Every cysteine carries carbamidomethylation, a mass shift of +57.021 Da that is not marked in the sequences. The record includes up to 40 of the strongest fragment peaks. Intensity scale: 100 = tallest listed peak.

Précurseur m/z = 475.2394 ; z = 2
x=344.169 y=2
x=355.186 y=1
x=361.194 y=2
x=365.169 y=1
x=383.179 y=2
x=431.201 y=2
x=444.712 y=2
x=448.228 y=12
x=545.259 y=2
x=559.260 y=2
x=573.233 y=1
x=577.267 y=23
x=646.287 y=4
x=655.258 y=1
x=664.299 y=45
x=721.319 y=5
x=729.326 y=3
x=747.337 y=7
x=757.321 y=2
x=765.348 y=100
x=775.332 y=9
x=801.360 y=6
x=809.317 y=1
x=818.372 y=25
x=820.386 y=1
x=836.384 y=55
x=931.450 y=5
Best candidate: LATSESWR
How sure: near certain, 99%
PTMs: none
Matched intensity: 87%
Bonds covered: 6 of 7
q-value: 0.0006
Order not fixed by the main ion series: W7-R8
Annotation:
x=344.169 y=2 "y2-17"
x=355.186 y=1 "?"
x=361.194 y=2 "y2"
x=365.169 y=1 "?"
x=383.179 y=2 "y6(2+)"
x=431.201 y=2 "y3-17"
x=444.712 y=2 "?"
x=448.228 y=12 "y3"
x=545.259 y=2 "?"
x=559.260 y=2 "y4-18"
x=573.233 y=1 "?"
x=577.267 y=23 "y4"
x=646.287 y=4 "y5-18"
x=655.258 y=1 "?"
x=664.299 y=45 "y5"
x=721.319 y=5 "?"
x=729.326 y=3 "?"
x=747.337 y=7 "y6-18"
x=757.321 y=2 "?"
x=765.348 y=100 "y6"
x=775.332 y=9 "?"
x=801.360 y=6 "?"
x=809.317 y=1 "?"
x=818.372 y=25 "y7-18"
x=820.386 y=1 "?"
x=836.384 y=55 "y7"
x=931.450 y=5 "?"

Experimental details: The proteins were cleaved with trypsin. Source instrument: timsTOF Pro.